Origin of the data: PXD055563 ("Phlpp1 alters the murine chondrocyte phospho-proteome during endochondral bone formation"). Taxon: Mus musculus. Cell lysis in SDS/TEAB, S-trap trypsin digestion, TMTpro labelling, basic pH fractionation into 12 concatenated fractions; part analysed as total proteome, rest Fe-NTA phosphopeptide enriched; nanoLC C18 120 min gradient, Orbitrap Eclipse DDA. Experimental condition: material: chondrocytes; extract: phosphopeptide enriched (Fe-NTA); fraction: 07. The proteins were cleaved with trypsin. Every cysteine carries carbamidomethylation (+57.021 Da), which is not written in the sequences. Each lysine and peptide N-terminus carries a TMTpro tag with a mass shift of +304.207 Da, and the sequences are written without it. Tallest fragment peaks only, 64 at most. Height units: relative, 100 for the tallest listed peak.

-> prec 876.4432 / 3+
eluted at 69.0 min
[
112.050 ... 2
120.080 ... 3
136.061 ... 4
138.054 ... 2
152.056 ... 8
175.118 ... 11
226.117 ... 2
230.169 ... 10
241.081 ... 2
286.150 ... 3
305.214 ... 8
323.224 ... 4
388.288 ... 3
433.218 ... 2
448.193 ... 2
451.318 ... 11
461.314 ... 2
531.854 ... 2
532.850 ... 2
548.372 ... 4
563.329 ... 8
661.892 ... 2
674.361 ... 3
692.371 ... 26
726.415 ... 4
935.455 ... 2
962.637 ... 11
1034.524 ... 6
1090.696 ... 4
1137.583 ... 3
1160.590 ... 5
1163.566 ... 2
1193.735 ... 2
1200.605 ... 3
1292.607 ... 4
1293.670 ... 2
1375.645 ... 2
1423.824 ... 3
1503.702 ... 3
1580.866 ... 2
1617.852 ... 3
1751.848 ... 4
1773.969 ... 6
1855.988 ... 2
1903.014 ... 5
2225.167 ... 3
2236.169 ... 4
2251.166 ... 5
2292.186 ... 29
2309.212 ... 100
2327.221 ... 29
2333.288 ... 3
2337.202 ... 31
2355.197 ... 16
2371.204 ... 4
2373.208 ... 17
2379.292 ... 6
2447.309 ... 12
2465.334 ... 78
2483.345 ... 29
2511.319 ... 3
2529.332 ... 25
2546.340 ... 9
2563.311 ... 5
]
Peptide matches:
1. RKS[Phospho]QM[Oxidation]EEVQDELFQR - 99%
Modified residues: phosphorylation on S3 and oxidation on M5
Formula: C96[13C]14H182N27[15N]4O38PS
Theoretical neutral mass: 2626.3071 Da
Precursor mass error: +0.2 ppm
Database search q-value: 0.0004
From protein: Epidermal growth factor receptor kinase substrate 8 (Eps8, Q08509)
Neutral mass: 2626.308 Da
Order not fixed by the main ion series: K2-M5, Q9-D10, L12-Q14
Annotated peaks:
* 120.08 = F immonium
* 175.12 = y(1)
* 286.15 = y(2)-NH3
* 305.21 = tag ion
* 433.22 = y(3)-NH3
* 461.31 = b(1)
* 563.33 = y(4)
* 674.36 = y(5)-H2O
* 692.37 = y(5)
* 935.46 = y(7)
* 962.64 = b(3)-H3PO4
* 1034.52 = y(8)
* 1090.70 = b(4)-H3PO4
* 1163.57 = y(9)
* 1292.61 = y(10)
* 1375.65 = y(11)-CH4SO
* 1503.70 = y(12)-CH4SO